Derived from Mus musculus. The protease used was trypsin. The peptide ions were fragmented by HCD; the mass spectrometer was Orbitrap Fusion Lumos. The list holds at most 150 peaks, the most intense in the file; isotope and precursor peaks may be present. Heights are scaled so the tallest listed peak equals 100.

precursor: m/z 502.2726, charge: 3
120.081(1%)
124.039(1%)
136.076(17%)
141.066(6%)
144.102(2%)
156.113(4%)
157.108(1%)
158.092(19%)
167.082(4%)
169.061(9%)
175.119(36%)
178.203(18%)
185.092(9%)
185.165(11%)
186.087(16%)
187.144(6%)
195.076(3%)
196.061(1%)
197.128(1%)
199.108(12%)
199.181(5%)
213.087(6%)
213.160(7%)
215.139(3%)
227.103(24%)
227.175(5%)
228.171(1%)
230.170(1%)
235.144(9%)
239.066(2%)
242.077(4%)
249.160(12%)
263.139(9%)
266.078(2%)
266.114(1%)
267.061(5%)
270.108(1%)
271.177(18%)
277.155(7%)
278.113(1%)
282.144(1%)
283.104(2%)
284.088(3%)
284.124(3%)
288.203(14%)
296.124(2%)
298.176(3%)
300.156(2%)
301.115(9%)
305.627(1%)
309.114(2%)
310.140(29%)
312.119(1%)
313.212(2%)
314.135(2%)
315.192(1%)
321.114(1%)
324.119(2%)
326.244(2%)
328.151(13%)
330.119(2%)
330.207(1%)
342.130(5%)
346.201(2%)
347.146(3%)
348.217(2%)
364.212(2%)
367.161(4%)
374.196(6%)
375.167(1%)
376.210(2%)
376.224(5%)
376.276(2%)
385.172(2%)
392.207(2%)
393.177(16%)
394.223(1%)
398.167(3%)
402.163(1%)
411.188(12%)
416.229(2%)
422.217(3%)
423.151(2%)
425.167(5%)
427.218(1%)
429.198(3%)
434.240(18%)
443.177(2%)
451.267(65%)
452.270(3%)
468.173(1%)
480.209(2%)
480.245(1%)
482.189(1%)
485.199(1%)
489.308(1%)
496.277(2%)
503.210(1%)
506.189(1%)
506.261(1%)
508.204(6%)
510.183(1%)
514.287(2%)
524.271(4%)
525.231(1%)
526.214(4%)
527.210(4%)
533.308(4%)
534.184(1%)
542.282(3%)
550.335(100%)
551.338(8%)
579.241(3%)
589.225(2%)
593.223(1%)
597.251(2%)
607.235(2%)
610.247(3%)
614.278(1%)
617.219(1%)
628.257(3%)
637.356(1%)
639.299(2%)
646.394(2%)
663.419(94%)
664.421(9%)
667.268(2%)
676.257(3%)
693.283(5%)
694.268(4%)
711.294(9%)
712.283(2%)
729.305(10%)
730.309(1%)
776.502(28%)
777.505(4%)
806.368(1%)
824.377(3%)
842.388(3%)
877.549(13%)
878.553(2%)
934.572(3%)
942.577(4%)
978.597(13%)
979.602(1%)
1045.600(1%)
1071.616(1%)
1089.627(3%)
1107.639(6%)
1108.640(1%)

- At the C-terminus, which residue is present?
  R, arginine.

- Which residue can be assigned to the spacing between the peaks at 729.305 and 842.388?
  With a residue mass of 113.084, leucine or isoleucine (L/I) matches the gap of 113.083.

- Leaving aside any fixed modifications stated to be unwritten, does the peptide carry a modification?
  Negative.

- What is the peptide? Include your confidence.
  * NADPETTLLVYLR, very high, 99%

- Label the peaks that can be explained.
  175.119: y1, 288.203: y2, 451.267: y3, 550.335: y4, 663.419: y5, 776.502: y6, 877.549: y7, 978.597: y8, 1107.639: y9, 186.087: b2, 301.115: b3, 398.167: b4, 527.210: b5, 628.257: b6, 729.305: b7, 842.388: b8, 157.108: y1-18, 271.177: y2-17, 434.240: y3-17, 533.308: y4-17, 646.394: y5-17, 1089.627: y9-18, 169.061: b2-17, 283.104: b3-18, 284.088: b3-17, 510.183: b5-17, 610.247: b6-18, 711.294: b7-18, 712.283: b7-17, 824.377: b8-18, 158.092: a2, 185.092: internal DP-28, 185.165: internal LV-28, 187.144: internal TL-28, 197.128: internal TL-18, 199.108: internal PE-28, 199.181: internal LL-28, 213.087: internal DP, 213.160: internal LV, 215.139: internal TL, 227.103: internal PE, 227.175: internal LL, 235.144: internal VY-28, 249.160: internal YL-28, 263.139: internal VY, 277.155: internal YL, 284.124: internal ADP, 310.140: internal PET-18, 324.119: internal DPE-18, 326.244: internal LLV, 328.151: internal PET, 342.130: internal DPE, 376.224: internal LVY, 429.198: internal PETT, 443.177: internal DPET, 489.308: internal LLVY, 542.282: internal PETTL, 136.076: imm(Y), 452.270: y3 isotope, 551.338: y4 isotope, 664.421: y5 isotope, 730.309: b7 isotope, 777.505: y6 isotope, 878.553: y7 isotope, 979.602: y8 isotope, 1108.640: y9 isotope

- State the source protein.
  Xanthine dehydrogenase/oxidase (Xdh, Q00519), residues 22 to 34.

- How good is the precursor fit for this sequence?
  Referenced to the computed m/z of 502.2717, the error is +1.8 ppm.

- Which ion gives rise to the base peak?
  The peak at m/z 550.335 belongs to y4, i.e. the last 4 residues (VYLR), charge 1+.